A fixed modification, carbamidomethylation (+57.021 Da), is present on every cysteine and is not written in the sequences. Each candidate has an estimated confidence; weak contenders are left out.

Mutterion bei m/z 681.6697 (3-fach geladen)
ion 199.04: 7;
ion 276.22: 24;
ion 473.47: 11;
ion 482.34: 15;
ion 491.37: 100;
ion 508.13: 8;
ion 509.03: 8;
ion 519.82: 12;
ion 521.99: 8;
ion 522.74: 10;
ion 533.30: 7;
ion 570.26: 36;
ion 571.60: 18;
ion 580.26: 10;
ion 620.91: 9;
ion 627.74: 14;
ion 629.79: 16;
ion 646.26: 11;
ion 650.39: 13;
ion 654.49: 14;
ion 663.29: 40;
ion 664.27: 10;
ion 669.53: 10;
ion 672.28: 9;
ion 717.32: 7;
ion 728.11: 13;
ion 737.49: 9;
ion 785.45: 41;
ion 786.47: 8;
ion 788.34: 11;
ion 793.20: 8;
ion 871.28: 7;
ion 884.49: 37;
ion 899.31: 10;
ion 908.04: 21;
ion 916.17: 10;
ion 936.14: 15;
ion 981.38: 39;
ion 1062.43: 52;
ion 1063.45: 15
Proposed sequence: DIDFVKDASAPVSQYMTR
Estimated confidence: probable, 90%
Not ruled out: nothing close
Modified residues: none
Monoisotopic mass: 2041.9779 Da
Backbone bonds with an ion: 7 of 17
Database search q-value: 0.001
Fragment matches:
- y2+ +TR, 276.22
- y4+ +YM, 570.26
- y6+ +SQ, 785.45
- y7+ +V, 884.49
- y8+ +P, 981.38
- y12++, 663.29
- y16++, 908.04
- b10+, 1062.43
- b11++ +P, 580.26
- b12++ +V, 629.79
- b14++ +SQ, 737.49
- y12-H2O++, 654.49
- b10-H2O++, 522.74
- b11-H2O++, 571.60
- b12-H2O++, 620.91
- b4+ or y8++, 491.37
- y6+ iso1, 786.47
- b10+ iso1, 1063.45

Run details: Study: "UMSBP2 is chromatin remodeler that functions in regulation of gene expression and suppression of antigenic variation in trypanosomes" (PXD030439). Sampled organism(s): Trypanosoma brucei. Experimental condition: material: cell lysate; treatment: affinity pull-down with TbUMSBP2 bait; extract: high-salt eluate, SDS-PAGE gel band, tryptic digest. Proteolysis was carried out with trypsin. The fragmentation method was CID, and the measurements were made on LTQ Orbitrap. Fragment m/z values are accurate only to about 0.5.